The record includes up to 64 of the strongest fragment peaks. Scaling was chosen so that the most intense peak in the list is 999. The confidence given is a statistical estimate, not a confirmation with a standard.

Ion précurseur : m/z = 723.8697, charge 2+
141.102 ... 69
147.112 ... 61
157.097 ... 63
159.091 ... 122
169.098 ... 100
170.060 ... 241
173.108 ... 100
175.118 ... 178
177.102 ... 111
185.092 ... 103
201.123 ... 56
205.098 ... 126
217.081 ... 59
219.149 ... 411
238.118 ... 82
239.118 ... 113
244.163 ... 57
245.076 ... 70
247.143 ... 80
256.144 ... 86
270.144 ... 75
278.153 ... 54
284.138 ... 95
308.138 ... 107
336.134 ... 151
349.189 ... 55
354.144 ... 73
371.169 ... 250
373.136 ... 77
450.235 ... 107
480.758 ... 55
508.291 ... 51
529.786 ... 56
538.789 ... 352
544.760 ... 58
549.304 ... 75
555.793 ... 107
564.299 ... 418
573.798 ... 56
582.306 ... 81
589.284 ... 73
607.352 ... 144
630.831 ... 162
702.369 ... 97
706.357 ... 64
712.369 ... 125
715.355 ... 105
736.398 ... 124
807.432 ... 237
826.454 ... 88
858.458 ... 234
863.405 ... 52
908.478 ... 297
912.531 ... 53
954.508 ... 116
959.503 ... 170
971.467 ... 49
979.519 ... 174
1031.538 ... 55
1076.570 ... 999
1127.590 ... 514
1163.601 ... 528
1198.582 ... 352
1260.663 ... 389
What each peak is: 141.102 internal PA-CO, 157.097 internal PS-CO, 159.091 immonium W, 169.098 internal PA, 175.118 y1, 185.092 internal PS, 256.144 a2, 270.144 internal PAT, 284.138 b2, 371.169 b3, 508.291 y4, 529.786 y10-H2O(2+), 538.789 y10(2+), 573.798 y11-NH3(2+), 582.306 y11(2+), 607.352 y5, 630.831 y12(2+), 715.355 precursor-NH3(2+), 736.398 y6, 807.432 y7, 908.478 y8, 979.519 y9, 1076.570 y10, 1163.601 y11, 1260.663 y12
Shortlist: {"WPSPATAEVYAVR": "almost certain, 99%"}
Modified residues: none
Formula: C67H99N17O19
Calculated monoisotopic mass: 1445.7303 Da
Precursor error: -3.8 ppm
Share of listed intensity explained: 50%
Precursor neutral mass: 1445.725 Da
Residues the ladder does not order: Y10-V12
Looks chimeric with: FVDEQIYVTAMK/2 at m/z 722.36, with 147.112 y1, 247.143 b2, 278.153 y2, 349.189 y3, 450.235 y4, 549.304 y5, 712.369 y6

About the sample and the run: Source organism: Arabidopsis thaliana. Sample conditions: strain: PSB-D; material: cell suspension culture. The sample was digested using trypsin. Analysis was carried out on Q Exactive.